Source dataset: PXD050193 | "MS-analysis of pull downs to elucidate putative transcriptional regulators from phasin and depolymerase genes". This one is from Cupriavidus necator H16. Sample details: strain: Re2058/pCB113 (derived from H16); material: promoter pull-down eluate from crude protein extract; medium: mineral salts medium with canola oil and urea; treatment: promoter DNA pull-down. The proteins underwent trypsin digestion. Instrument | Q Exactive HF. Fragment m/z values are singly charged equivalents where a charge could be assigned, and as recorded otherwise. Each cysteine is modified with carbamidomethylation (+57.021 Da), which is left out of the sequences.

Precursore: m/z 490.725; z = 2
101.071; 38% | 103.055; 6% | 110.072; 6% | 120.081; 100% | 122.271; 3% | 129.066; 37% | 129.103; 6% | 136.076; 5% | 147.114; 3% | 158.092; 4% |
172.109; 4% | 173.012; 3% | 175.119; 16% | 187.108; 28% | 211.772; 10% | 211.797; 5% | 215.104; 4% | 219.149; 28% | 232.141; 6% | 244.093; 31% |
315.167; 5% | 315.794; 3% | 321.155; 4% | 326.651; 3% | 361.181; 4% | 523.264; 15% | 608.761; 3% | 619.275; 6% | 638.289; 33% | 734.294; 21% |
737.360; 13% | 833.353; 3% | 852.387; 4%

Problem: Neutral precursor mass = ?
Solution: The expression (m/z − 1.00728) × 2 evaluates to 979.435 Da.

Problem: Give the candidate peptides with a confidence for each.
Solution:
1. GADVDANYR (confident)

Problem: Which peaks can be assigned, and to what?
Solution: {"a2": 101.071, "b2": 129.066, "y5": 638.289, "b3": 244.093, "internal-DV-CO": 187.108, "y1": 175.119, "y4": 523.264, "y6": 737.360, "Imm-Y": 136.076, "y7": 852.387, "internal-DV": 215.104, "y1-NH3": 158.092, "y2-NH3": 321.155}